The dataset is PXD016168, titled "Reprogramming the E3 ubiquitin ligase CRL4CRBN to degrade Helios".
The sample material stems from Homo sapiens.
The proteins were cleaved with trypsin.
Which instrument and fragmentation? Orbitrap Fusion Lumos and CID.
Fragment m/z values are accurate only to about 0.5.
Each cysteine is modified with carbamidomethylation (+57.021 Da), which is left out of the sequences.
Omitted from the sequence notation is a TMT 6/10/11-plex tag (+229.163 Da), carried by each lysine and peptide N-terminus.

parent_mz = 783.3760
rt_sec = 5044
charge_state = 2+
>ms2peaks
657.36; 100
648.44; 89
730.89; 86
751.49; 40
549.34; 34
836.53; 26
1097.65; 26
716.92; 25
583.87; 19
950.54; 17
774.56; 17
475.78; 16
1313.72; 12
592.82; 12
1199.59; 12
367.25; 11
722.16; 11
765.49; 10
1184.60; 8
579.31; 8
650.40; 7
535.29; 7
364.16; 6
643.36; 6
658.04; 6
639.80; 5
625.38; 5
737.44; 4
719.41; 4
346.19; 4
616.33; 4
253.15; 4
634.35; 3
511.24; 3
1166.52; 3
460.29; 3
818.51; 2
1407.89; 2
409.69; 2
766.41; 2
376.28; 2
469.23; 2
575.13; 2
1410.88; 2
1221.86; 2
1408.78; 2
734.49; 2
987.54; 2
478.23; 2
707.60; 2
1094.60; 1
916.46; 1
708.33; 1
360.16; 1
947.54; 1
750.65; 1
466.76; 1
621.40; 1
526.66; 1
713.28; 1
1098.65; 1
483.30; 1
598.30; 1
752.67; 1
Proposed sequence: HPDASVNFSEFS (99%)
Modifications: only the fixed ones
Theoretical neutral mass: 1564.7361 Da
Matched intensity: 76%
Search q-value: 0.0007
Source protein: High mobility group protein B1 (HMGB1, P09429)
Location: 31-42
Measured neutral mass: 1564.737 Da
Peptide ends: one end was not made by the enzyme
Peaks accounted for: y2 at 253.15, y3-H2O at 364.16, b1 at 367.25, y4 at 469.23, b7++ at 475.78, b8++ at 549.34, b3 at 579.31, b9-H2O++ at 583.87, b9++ at 592.82, y5 at 616.33, b10-H2O++ at 648.44, b4 at 650.40, b10++ at 657.36, b5-H2O at 719.41, b11++ at 730.89, b5 at 737.44, precursor-H2O++ at 774.56, b6-H2O at 818.51, b6 at 836.53, b7 at 950.54, b8 at 1097.65, b8 isotope at 1098.65, b9-H2O at 1166.52, b9 at 1184.60, y11 at 1199.59, b10 at 1313.72